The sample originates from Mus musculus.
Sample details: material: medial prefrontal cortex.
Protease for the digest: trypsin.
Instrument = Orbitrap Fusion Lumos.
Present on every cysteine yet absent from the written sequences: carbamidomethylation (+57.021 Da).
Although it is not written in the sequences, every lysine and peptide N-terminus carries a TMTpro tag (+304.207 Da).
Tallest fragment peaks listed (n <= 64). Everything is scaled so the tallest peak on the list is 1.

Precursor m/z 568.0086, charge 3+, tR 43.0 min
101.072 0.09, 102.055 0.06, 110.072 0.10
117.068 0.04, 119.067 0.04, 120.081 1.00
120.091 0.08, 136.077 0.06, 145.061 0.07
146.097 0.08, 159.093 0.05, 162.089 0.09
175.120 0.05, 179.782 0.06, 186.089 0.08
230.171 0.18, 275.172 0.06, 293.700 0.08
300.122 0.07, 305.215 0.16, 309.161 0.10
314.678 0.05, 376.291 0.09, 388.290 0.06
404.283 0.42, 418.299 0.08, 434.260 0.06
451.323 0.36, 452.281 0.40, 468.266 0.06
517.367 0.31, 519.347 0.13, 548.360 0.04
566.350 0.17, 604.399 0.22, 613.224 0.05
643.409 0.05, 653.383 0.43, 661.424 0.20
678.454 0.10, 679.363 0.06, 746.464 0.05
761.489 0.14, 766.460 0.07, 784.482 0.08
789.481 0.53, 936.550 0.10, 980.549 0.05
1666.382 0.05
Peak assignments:
| m/z | ion |
|---|---|
| 451.323 | y1 +K |
| 566.350 | y2 +D |
| 653.383 | y3 +S |
| 766.460 | y4 +L |
| 404.283 | b1 +V |
| 517.367 | b2 +I |
| 604.399 | b3 +S |
| 661.424 | b4 +G |
| 789.481 | b5 +Q |
| 936.550 | b6 +F |
| 643.409 | b4-H2O |
| 376.291 | a1 |
| 761.489 | a5 |
| 117.068 | int. SG-CO |
| 145.061 | int. SG |
| 186.089 | int. GQ |
| 101.072 | imm(Q) |
| 120.081 | imm(F) |
| 305.215 | cleaved tag |
Hits:
1. VISGQFLSDK: 99%
Formula: C65[13C]14H130N14[15N]4O22; Calculated mass: 1700.9958 Da; Share of listed intensity explained: 65%; Bonds covered: 9 of 9; Precursor neutral mass: 1701.004 Da